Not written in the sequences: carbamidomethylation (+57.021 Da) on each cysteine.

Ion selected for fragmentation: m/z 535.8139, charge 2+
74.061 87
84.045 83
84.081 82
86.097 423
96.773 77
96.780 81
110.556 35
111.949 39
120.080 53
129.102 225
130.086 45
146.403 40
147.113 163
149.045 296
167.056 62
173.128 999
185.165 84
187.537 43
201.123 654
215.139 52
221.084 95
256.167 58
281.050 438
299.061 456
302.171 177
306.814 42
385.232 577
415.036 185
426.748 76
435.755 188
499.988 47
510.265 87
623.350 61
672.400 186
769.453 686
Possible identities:
* SLTPGQQVIK | 90%
Modifications: none
Formula: C47H83N13O15
Monoisotopic mass: 1069.6132 Da
Cleavages seen: 4 of 9
From protein: Signal recognition particle protein (ffh, P37105)
Location: 68-77
Observed mass: 1069.613 Da
Stretches of unproven order: S1-L2, G5-I9
Peaks accounted for: [(173.13, "a(2)"), (769.45, "y(7)"), (201.12, "b(2)"), (385.23, "y(7)^2"), (86.10, "imm(L/I)"), (129.10, "y(1)-H2O"), (435.76, "y(8)^2"), (672.40, "y(6)"), (302.17, "b(3)"), (147.11, "y(1)"), (510.27, "internal PGQQV"), (74.06, "imm(T)"), (84.05, "imm(Q-NH3)"), (84.08, "imm(K-NH3)"), (426.75, "y(8)-H2O^2"), (623.35, "internal PGQQVI"), (215.14, "internal LT"), (130.09, "y(1)-NH3")]

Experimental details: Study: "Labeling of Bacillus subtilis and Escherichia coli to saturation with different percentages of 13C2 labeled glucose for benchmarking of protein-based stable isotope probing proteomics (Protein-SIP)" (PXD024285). The study's record names Escherichia coli and Bacillus subtilis subsp. subtilis 6051-HGW. Recorded for this sample: strain: ATCC 6051; material: cells; medium: Bacillus minimal medium with glucose; treatment: glucose-2-13C labeling; dose: 0% 13C2 glucose (natural abundance). Enzyme used for proteolysis: trypsin. MS instrument: Q Exactive Plus | fragmentation: HCD.